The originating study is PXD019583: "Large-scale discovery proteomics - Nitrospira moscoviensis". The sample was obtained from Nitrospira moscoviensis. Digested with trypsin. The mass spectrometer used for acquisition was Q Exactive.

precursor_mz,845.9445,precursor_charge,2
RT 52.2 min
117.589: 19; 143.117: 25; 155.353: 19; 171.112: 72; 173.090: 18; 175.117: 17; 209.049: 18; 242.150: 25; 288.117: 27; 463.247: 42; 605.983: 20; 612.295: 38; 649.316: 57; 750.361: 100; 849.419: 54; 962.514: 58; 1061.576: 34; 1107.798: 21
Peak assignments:
463.247 y5
649.316 y7 +GE
750.361 y8 +T
849.419 y9 +V
962.514 y10 +L
1061.576 y11 +V
171.112 b2 +VA
242.150 b3 +A
612.295 b7-H2O
143.117 a2
173.090 internal-AT
288.117 internal-ATD
Rank 1: VAATDATVLVTGETGTGK (strong, 90%)
Modifications: none
Chemical formula: C71H123N19O28
Precursor error: -2.4 ppm
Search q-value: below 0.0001
From protein: Transcriptional regulator, NifA subfamily, Fis Family (NITMOv2_4005, A0A0K2GHP8)
Position in protein: 507-524
Species: Nitrospira moscoviensis